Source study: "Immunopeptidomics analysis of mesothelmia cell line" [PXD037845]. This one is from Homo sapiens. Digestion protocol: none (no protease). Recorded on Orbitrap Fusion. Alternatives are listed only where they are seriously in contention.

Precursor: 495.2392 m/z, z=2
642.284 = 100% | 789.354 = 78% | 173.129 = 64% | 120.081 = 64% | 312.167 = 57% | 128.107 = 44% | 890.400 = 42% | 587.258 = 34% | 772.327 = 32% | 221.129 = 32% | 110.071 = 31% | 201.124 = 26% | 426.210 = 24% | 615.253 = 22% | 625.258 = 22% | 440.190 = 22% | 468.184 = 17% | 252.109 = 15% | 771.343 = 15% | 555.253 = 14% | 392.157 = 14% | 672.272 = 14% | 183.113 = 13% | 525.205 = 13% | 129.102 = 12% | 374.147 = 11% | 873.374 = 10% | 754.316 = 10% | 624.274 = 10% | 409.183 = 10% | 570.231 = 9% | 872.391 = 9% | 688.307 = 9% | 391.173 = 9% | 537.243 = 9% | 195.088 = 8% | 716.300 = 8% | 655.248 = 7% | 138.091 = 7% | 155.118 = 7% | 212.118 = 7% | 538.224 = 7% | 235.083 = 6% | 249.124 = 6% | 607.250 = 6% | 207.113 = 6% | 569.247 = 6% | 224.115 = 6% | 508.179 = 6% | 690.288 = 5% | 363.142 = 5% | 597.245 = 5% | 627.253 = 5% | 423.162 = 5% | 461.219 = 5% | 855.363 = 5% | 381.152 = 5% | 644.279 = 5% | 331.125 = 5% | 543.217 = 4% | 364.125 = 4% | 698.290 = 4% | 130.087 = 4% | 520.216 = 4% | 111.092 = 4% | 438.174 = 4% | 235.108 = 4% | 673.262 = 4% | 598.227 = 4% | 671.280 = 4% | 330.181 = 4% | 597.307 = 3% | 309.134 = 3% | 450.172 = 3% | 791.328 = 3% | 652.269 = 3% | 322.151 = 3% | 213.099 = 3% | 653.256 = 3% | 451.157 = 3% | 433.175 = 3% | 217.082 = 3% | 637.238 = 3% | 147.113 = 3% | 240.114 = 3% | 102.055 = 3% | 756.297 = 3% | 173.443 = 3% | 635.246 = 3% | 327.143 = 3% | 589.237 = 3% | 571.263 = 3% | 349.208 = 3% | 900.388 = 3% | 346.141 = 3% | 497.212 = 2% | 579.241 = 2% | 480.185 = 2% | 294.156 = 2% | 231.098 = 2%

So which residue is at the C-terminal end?
That is valine (V).

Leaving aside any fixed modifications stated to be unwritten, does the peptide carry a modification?
None.

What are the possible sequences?
1. VTFSENHGV: very high

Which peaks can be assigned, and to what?
102.06 is immonium E | 110.07 is immonium H | 120.08 is immonium F | 173.13 is a2 | 183.11 is b2-H2O | 195.09 is int. HG | 201.12 is b2 | 207.11 is int. FS-CO | 217.08 is int. SE | 221.13 is int. TF-CO | 224.12 is int. NH-CO | 235.11 is int. FS | 249.12 is int. TF | 252.11 is int. NH | 294.16 is y3-H2O | 309.13 is int. NHG | 312.17 is y3 | 330.18 is b3-H2O | 331.13 is int. SEN | 363.14 is int. ENH-H2O | 381.15 is int. ENH | 409.18 is y4-NH3 | 426.21 is y4 | 438.17 is int. ENHG | 468.18 is int. SENH | 537.24 is y5-H2O | 538.22 is y5-NH3 | 555.25 is y5 | 624.27 is y6-H2O | 625.26 is y6-NH3 | 642.28 is y6 | 771.34 is y7-H2O | 772.33 is y7-NH3 | 789.35 is y7 | 855.36 is b8-NH3 | 872.39 is b8 | 873.37 is y8-NH3 | 890.40 is y8

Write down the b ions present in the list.
b2 and b8.

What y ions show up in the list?
y3, y4, y5, y6, y7 and y8.

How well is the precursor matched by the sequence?
Expected m/z 495.2380; deviation +2.5 ppm.

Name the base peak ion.
m/z 642.284 is assigned as y6, that is, the last 6 residues (SENHGV), charge 1+.